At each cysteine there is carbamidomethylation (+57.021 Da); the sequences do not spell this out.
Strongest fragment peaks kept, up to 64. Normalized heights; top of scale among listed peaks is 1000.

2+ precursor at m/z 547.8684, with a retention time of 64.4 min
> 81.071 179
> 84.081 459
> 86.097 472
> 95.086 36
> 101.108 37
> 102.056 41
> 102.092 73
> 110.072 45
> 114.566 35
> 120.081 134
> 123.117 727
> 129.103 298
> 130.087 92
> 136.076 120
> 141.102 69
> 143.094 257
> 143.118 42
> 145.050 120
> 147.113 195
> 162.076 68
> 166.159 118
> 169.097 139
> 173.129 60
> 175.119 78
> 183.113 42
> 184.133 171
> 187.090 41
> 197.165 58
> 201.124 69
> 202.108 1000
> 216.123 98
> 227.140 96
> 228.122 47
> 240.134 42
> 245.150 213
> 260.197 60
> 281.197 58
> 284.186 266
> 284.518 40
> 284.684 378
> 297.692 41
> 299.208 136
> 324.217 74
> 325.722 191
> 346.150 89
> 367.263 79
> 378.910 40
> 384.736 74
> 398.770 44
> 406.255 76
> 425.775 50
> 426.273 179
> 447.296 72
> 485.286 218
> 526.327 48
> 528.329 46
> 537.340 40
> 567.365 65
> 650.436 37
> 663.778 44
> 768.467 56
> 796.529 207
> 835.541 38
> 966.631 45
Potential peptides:
1. KGLPGVLGLLK	0.90
Theoretical neutral mass: 1093.7223 Da
Error: -0.1 ppm
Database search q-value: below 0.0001
Taxon: Ectocarpus siliculosus
Precursor neutral mass: 1093.722 Da
Annotated peaks:
> 81.071 179 [unknown]
> 84.081 459 [imm K-NH3]
> 86.097 472 [imm L/I]
> 95.086 36 [unknown]
> 101.108 37 [a1+]
> 102.056 41 [unknown]
> 102.092 73 [unknown]
> 110.072 45 [unknown]
> 114.566 35 [unknown]
> 120.081 134 [unknown]
> 123.117 727 [unknown]
> 129.103 298 [y1-H2O+]
> 130.087 92 [y1-NH3+]
> 136.076 120 [unknown]
> 141.102 69 [unknown]
> 143.094 257 [unknown]
> 143.118 42 [unknown]
> 145.050 120 [unknown]
> 147.113 195 [y1+]
> 162.076 68 [unknown]
> 166.159 118 [unknown]
> 169.097 139 [b2-NH3+]
> 173.129 60 [unknown]
> 175.119 78 [unknown]
> 183.113 42 [unknown]
> 184.133 171 [unknown]
> 187.090 41 [unknown]
> 197.165 58 [unknown]
> 201.124 69 [unknown]
> 202.108 1000 [unknown]
> 216.123 98 [unknown]
> 227.140 96 [unknown]
> 228.122 47 [unknown]
> 240.134 42 [unknown]
> 245.150 213 [unknown]
> 260.197 60 [y2+]
> 281.197 58 [b3-H2O+]
> 284.186 266 [unknown]
> 284.518 40 [unknown]
> 284.684 378 [unknown]
> 297.692 41 [unknown]
> 299.208 136 [b3+]
> 324.217 74 [b7-H2O++]
> 325.722 191 [unknown]
> 346.150 89 [unknown]
> 367.263 79 [unknown]
> 378.910 40 [unknown]
> 384.736 74 [unknown]
> 398.770 44 [y8++]
> 406.255 76 [unknown]
> 425.775 50 [unknown]
> 426.273 179 [unknown]
> 447.296 72 [unknown]
> 485.286 218 [unknown]
> 526.327 48 [unknown]
> 528.329 46 [unknown]
> 537.340 40 [unknown]
> 567.365 65 [unknown]
> 650.436 37 [unknown]
> 663.778 44 [unknown]
> 768.467 56 [unknown]
> 796.529 207 [y8+]
> 835.541 38 [b9+]
> 966.631 45 [y10+]

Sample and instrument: Sampled organism(s): Ectocarpus siliculosus. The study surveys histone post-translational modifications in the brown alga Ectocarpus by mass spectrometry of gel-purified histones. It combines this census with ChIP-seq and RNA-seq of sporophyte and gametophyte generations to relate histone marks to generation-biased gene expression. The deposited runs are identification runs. Experimental condition: strain: Ec32; material: histones from isolated nuclei; extract: acid-extracted histones, SDS-PAGE gel band, protease digest. The proteins underwent trypsin digestion. Spectra from Q Exactive HF-X, fragmentation method HCD.